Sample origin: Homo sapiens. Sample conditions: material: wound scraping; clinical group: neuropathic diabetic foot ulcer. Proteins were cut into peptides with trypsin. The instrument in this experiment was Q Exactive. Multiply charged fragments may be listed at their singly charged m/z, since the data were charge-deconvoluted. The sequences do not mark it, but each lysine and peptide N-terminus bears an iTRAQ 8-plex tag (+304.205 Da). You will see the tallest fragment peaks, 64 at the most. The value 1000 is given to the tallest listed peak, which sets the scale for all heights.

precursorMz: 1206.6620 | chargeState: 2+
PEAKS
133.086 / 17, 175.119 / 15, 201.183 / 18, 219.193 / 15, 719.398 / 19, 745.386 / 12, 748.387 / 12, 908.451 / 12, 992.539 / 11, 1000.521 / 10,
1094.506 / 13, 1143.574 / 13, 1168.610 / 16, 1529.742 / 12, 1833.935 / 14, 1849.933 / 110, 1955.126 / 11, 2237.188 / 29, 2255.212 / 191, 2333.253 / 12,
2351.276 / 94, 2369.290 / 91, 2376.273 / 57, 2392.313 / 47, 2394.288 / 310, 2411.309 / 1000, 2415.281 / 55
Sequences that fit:
#1 REEAPSLRPAPPPISGGGYR at M+1, 60%
Neutral mass: 2411.309 Da (M+1 peak)
Peak annotations:
2411.309,precursor
2237.188,b19
719.398,b3
1168.610,y12
175.119,y1
1000.521,y10